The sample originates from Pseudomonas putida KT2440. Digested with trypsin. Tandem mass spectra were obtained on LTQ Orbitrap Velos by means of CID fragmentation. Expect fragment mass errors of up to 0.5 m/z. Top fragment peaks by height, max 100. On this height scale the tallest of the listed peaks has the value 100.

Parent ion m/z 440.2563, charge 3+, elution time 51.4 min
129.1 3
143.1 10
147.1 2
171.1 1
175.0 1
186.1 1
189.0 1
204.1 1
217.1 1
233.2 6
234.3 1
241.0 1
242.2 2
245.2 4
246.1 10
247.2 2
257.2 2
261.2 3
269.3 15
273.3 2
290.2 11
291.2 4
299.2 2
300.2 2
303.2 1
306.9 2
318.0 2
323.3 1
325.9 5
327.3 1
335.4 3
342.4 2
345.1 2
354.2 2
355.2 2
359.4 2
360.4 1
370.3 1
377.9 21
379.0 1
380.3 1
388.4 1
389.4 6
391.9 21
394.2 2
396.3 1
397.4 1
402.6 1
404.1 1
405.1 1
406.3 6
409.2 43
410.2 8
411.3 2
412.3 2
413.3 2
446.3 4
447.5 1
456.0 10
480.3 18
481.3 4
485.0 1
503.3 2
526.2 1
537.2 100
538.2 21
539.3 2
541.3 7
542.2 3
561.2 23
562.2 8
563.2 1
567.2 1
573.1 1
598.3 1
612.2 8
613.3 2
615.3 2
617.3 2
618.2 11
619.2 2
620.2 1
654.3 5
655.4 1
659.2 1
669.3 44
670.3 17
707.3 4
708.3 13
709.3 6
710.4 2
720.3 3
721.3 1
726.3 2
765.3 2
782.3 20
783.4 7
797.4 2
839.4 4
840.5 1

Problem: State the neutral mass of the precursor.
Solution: Neutral mass: 1317.747 Da; formula: (m/z − 1.00728) × 3.

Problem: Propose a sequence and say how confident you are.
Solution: KIWLAGIGAYAR
ID confidence: confident, 99%

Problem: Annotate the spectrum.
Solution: {"y2": 246.1, "y5++": 269.3, "b6++": 335.4, "b7++": 391.9, "y3": 409.2, "y3 M+1": 410.2, "y9++": 446.3, "b9++": 456.0, "y4": 480.3, "y4 M+1": 481.3, "y5": 537.2, "y5 M+1": 538.2, "b4": 541.3, "b4 M+1": 542.2, "b5": 612.2, "b5 M+1": 613.3, "b6": 669.3, "b6 M+1": 670.3, "y7": 707.3, "b7": 782.3, "b7 M+1": 783.4, "b8": 839.4, "b8 M+1": 840.5}

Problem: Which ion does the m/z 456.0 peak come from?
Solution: m/z 456.0 is b9++: the first 9 residues (KIWLAGIGA), charge 2+.

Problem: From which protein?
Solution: Poly granule-associated protein (PP_5008, Q88D20), residues 25 to 36.

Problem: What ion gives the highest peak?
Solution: mz=537.2; ion=y5; description=the last 5 residues (GAYAR), charge 1+